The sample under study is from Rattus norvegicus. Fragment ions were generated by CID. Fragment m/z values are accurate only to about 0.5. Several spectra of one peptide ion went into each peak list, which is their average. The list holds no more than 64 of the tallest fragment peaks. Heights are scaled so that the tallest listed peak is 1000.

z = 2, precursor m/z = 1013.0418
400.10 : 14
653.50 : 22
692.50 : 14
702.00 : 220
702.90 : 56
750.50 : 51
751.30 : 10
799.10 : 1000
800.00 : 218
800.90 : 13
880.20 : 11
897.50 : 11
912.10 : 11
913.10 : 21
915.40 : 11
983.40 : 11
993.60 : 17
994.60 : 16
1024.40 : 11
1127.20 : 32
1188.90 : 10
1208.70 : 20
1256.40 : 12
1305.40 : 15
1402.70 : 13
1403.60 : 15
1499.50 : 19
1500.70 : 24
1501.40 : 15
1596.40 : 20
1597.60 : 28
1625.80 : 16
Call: LESVPPPPPSPSAAAVGAPGAR - 90%
PTMs: none
Elemental formula: C90H145N25O28
Monoisotopic mass: 2024.0691 Da
Bonds covered: 3 of 21
Source protein: Arf-GAP with GTPase, ANK repeat and PH domain-containing protein 2 (Agap2, Q8CGU4)
Species: Rattus norvegicus
Order not shown by the fragments: L1-P5, P8-A18, P19-R22
Peak identities: 400.10 -> y4 | 653.50 -> y15++ | 750.50 -> y17++ +PP | 1597.60 -> a18 | 702.00 -> y16++ or b7-H2O | 799.10 -> y18++ or b8-H2O